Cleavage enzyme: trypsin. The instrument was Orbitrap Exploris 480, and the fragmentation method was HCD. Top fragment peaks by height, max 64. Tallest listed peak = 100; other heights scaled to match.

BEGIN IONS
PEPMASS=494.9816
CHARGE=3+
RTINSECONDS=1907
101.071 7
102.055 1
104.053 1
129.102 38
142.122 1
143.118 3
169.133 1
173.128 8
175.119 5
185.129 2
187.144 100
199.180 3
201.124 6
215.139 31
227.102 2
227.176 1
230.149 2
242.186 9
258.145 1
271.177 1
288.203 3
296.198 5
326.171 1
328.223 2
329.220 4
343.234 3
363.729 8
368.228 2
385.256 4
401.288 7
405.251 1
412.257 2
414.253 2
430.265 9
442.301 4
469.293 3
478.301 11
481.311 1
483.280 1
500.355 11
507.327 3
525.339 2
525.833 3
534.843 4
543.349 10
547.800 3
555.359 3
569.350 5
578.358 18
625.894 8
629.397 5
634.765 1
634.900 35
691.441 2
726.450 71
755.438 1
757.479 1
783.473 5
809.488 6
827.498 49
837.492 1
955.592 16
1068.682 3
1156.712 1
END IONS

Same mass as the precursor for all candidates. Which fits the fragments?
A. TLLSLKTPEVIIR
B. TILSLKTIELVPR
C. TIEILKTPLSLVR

It is A, TLLSLKTPEVIIR. Matched b and y ion counts: 19 for A, 15 for B and 4 for C.

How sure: confident
Marked peaks: 175.12 is y1 | 288.20 is y2 | 401.29 is y3 | 500.36 is y4 | 629.40 is y5 | 726.45 is y6 | 363.73 is y6++ | 827.50 is y7 | 414.25 is y7++ | 955.59 is y8 | 478.30 is y8++ | 1068.68 is y9 | 534.84 is y9++ | 578.36 is y10++ | 634.90 is y11++ | 691.44 is y12++ | 215.14 is b2 | 328.22 is b3 | 757.48 is b7 | 271.18 is y2-NH3 | 809.49 is y7-H2O | 405.25 is y7-H2O++ | 469.29 is y8-H2O++ | 525.83 is y9-H2O++ | 569.35 is y10-H2O++ | 625.89 is y11-H2O++ | 187.14 is a2 | 173.13 is int. LS-CO | 199.18 is int. LL-CO | 201.12 is int. LS | 227.10 is int. PE | 227.18 is int. LL | 230.15 is int. KT | 242.19 is int. LK | 326.17 is int. PEV | 329.22 is int. SLK | 343.23 is int. LKT | 430.27 is int. SLKT | 442.30 is int. LSLK | 102.06 is imm E
Apparently also in the isolation window: KRPLNDLQEMAEGLPIR, charge 4, m/z 495.77; its peaks: 385.26 is y3 | 555.36 is y5 | 755.44 is y7 | 837.49 is b7